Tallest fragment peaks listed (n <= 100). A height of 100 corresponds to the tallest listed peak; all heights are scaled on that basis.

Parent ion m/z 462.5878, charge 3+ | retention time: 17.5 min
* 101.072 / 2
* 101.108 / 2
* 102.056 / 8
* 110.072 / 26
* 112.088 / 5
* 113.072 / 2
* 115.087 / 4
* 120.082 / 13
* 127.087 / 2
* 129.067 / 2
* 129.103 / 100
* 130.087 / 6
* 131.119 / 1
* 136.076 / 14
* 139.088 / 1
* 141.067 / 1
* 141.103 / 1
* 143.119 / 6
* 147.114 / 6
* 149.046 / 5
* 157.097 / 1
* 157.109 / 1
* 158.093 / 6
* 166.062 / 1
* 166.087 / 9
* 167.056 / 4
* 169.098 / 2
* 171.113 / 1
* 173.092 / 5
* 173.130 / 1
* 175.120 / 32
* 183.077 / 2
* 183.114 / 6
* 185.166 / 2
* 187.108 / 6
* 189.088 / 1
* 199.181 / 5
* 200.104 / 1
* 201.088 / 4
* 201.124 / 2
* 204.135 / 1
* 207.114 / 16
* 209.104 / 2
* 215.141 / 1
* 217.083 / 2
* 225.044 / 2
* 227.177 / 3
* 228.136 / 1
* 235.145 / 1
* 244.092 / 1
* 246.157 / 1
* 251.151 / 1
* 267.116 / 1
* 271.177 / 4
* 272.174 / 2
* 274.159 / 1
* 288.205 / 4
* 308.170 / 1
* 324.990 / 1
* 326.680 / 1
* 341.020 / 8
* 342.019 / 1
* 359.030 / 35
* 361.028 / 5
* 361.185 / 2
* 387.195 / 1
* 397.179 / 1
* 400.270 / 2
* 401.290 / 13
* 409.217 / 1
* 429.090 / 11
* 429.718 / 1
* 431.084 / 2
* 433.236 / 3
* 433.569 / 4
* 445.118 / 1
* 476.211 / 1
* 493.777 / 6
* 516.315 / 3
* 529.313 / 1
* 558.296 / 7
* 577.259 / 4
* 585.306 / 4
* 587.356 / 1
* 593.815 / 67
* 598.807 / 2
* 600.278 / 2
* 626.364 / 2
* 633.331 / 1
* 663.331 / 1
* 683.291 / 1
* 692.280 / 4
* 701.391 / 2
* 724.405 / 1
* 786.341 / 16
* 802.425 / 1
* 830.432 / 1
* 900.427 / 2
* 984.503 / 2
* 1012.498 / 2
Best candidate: AKAERENADIIR
ID confidence: 0.99
PTMs: none | Precursor mass error: -0.5 ppm | Share of listed intensity explained: 30% | Measured neutral mass: 1384.742 Da | Residues the ladder does not order: A1-K2
Fragment matches: 101.108 is Imm-K; 102.056 is Imm-E; 112.088 is Imm-R-17; 127.087 is b3-18^2; 157.109 is y1-18; 158.093 is y1-17; 175.120 is y1; 183.114 is b2-17; 271.177 is b3; 288.205 is y2; 401.290 is y3; 493.777 is y8^2; 516.315 is y4; 558.296 is y9^2; 585.306 is y10-17^2; 587.356 is y5; 593.815 is y10^2; 701.391 is y6; 830.432 is y7

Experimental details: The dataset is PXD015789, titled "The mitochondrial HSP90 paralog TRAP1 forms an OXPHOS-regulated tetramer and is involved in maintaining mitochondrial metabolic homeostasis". Taxon: Homo sapiens. Enzymatic digestion was performed using trypsin. Measured on Q Exactive (HCD).